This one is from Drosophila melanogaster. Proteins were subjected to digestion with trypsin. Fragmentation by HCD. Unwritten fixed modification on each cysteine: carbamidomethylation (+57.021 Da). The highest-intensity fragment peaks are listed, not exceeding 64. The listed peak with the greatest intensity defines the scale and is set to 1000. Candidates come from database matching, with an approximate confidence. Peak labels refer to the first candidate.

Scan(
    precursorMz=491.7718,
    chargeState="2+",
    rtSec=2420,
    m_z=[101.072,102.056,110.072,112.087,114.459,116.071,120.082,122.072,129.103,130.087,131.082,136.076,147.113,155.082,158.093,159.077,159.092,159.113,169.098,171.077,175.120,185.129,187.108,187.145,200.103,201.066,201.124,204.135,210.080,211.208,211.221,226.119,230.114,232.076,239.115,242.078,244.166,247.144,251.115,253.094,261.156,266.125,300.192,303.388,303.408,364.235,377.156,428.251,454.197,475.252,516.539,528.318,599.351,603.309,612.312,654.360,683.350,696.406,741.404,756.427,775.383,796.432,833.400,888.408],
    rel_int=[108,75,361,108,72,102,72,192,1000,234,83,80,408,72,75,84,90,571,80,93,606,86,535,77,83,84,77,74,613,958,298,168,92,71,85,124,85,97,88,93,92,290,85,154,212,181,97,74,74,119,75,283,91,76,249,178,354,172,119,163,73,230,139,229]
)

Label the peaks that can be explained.
101.072 -> imm(Q), 102.056 -> imm(E), 110.072 -> imm(H), 129.103 -> y(1)-H2O, 130.087 -> y(1)-NH3, 147.113 -> y(1), 159.113 -> a(2), 169.098 -> b(2)-H2O, 187.108 -> b(2), 201.124 -> y(2)-NH3, 300.192 -> b(3), 475.252 -> y(4), 612.312 -> y(5), 683.350 -> y(6), 796.432 -> y(7)

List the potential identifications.
SVLAHEQAK
Est. probability: 99%

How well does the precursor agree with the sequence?
Error +4.8 ppm vs. calculated m/z 491.7694.

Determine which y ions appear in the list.
y1, y4, y5, y6 and y7.